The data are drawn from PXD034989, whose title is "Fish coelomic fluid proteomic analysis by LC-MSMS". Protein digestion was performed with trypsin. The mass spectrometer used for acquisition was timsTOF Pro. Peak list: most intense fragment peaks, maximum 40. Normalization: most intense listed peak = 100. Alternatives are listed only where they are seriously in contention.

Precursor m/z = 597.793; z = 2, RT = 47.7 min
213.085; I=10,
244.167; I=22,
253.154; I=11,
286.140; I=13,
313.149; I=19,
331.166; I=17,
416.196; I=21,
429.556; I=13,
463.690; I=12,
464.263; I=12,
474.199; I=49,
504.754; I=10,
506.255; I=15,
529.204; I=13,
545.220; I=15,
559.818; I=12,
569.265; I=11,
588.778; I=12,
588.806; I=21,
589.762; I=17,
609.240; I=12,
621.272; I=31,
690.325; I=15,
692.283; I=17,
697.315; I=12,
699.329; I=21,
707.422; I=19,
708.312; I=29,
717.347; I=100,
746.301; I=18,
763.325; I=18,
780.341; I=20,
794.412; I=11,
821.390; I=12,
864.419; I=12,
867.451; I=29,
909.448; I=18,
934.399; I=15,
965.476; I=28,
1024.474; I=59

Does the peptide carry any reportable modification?
No.

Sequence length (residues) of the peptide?
10 amino acid residues.

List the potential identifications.
QTTFPNFDPK [0.99]

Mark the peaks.
213.085: b2-NH3, 244.167: y2, 313.149: b3-H2O, 331.166: b3, 474.199: PNFD internal, 506.255: y4, 588.778: parent-H2O++, 717.347: y6, 864.419: y7, 934.399: b8-NH3, 965.476: y8

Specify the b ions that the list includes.
b3.

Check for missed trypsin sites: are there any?
None present.

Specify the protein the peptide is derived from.
Carbonic anhydrase (cahz, A0A8C9XRC7, Sander lucioperca), residues 172 to 181.